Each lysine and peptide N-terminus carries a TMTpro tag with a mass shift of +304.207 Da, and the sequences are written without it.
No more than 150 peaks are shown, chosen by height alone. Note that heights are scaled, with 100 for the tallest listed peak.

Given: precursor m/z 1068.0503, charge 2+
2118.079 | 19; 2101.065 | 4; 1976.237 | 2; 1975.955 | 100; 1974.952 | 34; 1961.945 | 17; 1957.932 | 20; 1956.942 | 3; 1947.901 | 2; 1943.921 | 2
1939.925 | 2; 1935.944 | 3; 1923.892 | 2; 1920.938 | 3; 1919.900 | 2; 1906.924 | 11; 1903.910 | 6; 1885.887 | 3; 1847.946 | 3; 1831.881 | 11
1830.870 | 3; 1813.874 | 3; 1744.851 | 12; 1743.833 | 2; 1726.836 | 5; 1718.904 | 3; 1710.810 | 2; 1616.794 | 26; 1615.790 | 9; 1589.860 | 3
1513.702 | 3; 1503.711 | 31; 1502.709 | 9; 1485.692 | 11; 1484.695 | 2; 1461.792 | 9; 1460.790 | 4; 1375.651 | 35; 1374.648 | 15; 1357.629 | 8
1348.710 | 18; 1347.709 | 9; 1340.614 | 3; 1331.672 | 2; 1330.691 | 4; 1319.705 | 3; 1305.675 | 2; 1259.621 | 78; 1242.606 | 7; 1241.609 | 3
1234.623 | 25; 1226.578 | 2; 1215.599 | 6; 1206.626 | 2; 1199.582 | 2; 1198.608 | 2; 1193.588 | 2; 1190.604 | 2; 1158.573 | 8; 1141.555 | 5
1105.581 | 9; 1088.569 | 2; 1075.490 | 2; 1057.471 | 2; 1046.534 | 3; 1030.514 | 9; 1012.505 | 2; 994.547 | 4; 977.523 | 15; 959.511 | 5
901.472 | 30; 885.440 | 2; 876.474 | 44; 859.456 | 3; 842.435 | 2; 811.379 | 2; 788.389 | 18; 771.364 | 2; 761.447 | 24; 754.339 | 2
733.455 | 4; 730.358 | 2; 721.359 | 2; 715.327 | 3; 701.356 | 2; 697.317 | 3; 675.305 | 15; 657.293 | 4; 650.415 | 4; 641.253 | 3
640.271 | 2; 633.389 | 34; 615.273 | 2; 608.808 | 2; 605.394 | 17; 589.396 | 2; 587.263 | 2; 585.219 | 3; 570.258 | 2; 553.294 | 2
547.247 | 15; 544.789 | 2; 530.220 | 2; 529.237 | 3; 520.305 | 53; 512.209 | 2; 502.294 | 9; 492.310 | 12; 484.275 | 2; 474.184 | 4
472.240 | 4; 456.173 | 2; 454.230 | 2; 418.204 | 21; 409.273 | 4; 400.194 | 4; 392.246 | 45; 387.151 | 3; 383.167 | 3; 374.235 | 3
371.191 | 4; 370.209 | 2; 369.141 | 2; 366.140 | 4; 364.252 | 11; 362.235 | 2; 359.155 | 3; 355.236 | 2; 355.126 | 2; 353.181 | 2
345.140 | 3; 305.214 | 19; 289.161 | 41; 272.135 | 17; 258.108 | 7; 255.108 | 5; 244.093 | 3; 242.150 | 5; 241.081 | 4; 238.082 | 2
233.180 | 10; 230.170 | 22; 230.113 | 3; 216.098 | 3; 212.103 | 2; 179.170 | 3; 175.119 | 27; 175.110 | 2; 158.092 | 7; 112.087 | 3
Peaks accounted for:
y1+ +R 175.119
y2+ +N 289.161
y3+ +E 418.204
y4+ +E 547.247
y5+ +Q 675.305
y6+ +L 788.389
y7+ +L 901.472
y8+ +E 1030.514
y9+ +Q 1158.573
y10+ +T 1259.621
y11+ +D 1374.648
y12+ +Q 1502.709
y13+ +L 1615.790
b1+ +S 392.246
b2+ +Q 520.305
b3+ +L 633.389
b4+ +Q 761.447
b5+ +D 876.474
b6+ +T 977.523
b7+ +Q 1105.581
b8+ +E 1234.623
b9+ +L 1347.709
b10+ +L 1460.790
y1-NH3+ 158.092
y2-NH3+ 272.135
y3-H2O+ 400.194
y4-H2O+ 529.237
y4-NH3+ 530.220
y5-H2O+ 657.293
y6-NH3+ 771.364
y8-H2O+ 1012.505
y9-NH3+ 1141.555
y10-H2O+ 1241.609
y10-NH3+ 1242.606
y11-NH3+ 1357.629
y12-H2O+ 1484.695
y12-NH3+ 1485.692
y14-NH3+ 1726.836
b2-H2O+ 502.294
b6-H2O+ 959.511
b9-NH3+ 1330.691
a1+ 364.252
a2+ 492.310
a3+ 605.394
a4+ 733.455
a8+ 1206.626
a9+ 1319.705
TQ-H2O internal 212.103
QD-CO internal 216.098
TQ internal 230.113
QL internal 242.150
QD internal 244.093
QE internal 258.108
QDT internal 345.140
QEL-H2O internal 353.181
LLQ internal 355.236
TQE internal 359.155
QEE-H2O internal 369.141
QLQ internal 370.209
QEL internal 371.191
QEE internal 387.151
TQEL internal 472.240
DTQE internal 474.184
QELL internal 484.275
imm. R-NH3 112.087
intact tag 305.214
Interpretation: SQLQDTQELLQEENR
How sure: 0.99
PTMs: only the fixed ones
Chemical formula: C82[13C]7H148N24[15N]2O34
Share of listed intensity explained: 59%
Bond coverage: 14 of 14
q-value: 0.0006
Source protein: Myosin-9 (Myh9, Q8VDD5)
Species: Mus musculus
Cleavage: one end was not made by the enzyme
Residues whose order the peaks leave open: none

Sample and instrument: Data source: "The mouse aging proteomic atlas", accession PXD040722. The sample is from Mus musculus. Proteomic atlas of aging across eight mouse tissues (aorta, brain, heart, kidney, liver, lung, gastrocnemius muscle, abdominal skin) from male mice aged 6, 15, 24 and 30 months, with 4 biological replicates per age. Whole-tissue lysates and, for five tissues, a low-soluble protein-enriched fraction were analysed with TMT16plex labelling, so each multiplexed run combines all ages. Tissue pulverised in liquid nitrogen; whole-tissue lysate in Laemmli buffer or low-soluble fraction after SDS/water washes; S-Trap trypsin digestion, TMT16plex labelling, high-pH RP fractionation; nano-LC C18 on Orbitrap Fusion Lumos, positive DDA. The sample: strain: C57BL/6J; genotype: wild type; mixed in run: ages 6, 15, 24 and 30 months. Proteins were proteolysed with trypsin. Measurements were performed with Orbitrap Fusion Lumos as the instrument.